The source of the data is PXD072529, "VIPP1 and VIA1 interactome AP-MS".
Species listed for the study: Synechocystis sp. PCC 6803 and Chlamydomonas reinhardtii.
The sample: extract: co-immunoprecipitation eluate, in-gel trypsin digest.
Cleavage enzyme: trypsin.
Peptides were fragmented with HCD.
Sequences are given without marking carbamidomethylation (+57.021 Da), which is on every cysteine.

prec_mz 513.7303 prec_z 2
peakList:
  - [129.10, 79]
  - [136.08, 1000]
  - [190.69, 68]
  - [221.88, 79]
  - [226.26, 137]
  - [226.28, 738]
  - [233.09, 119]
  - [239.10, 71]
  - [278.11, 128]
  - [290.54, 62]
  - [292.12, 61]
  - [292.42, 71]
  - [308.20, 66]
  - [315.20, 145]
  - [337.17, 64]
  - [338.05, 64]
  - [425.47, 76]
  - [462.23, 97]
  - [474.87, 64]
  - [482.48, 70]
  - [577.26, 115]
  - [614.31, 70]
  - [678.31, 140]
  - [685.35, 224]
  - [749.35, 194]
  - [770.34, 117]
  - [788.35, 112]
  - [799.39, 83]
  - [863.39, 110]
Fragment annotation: {"315.20": "y3", "462.23": "y4", "577.26": "y5", "678.31": "y6", "749.35": "y7", "863.39": "y8", "278.11": "b2", "129.10": "y1-H2O", "614.31": "y6-CH4SO", "685.35": "y7-CH4SO", "799.39": "y8-CH4SO", "136.08": "imm Y"}
Possible peptides: {"YNATDM(ox)PAK": "near certain, 99%"}
Calculated monoisotopic mass: 1025.4488 Da
Share of listed intensity explained: 54%
Precursor neutral mass: 1025.446 Da
Order not fixed by the main ion series: P7-K9